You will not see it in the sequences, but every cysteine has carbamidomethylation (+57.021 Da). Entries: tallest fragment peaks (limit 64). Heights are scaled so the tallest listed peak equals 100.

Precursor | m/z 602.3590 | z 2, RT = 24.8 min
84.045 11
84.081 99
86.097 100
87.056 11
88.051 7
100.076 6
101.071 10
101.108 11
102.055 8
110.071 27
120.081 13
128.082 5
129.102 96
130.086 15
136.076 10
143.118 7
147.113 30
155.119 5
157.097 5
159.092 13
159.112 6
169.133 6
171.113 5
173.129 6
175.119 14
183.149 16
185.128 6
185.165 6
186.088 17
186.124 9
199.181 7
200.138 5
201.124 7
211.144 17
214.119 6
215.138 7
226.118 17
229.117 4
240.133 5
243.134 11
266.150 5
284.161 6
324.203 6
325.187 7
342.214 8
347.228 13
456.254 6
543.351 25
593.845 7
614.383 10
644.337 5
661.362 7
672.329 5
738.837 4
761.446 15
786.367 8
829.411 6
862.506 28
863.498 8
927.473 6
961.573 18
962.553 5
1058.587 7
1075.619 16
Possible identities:
1. KNVTFAPVSLK: secure
Formula: C56H94N14O15; Intensity explained: 64%; Bond coverage: 8 of 10; From protein: ABC transporter, ATP-binding protein (HMP0721_1728, E6MI23); Residues: 98-108; Organism: Pseudoramibacter alactolyticus; Precursor neutral mass: 1202.703 Da
Interpreted peaks: imm(K-NH3) (84.081) | imm(L/I) (86.097) | imm(N) (87.056) | a1 (101.108) | imm(F) (120.081) | y1-H2O (129.102) | y1-NH3 (130.086) | y1 (147.113) | b2-NH3 (226.118) | int PVS-H2O (266.150) | int PVS (284.161) | b3-H2O (324.203) | b3-NH3 (325.187) | b3 (342.214) | y3 (347.228) | y5 (543.351) | prec-NH3²⁺ (593.845) | y6 (614.383) | b6-NH3 (644.337) | b6 (661.362) | y7 (761.446) | y8 (862.506) | y9 (961.573) | y10-NH3 (1058.587) | y10 (1075.619)

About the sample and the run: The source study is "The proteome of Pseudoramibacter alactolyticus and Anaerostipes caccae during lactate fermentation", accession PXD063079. Organisms in this study: Anaerostipes caccae and Pseudoramibacter alactolyticus. Sample conditions: material: cells; time: mid-exponential phase. Proteins were digested with trypsin. For these measurements the instrument was Q Exactive and fragmentation was done by HCD.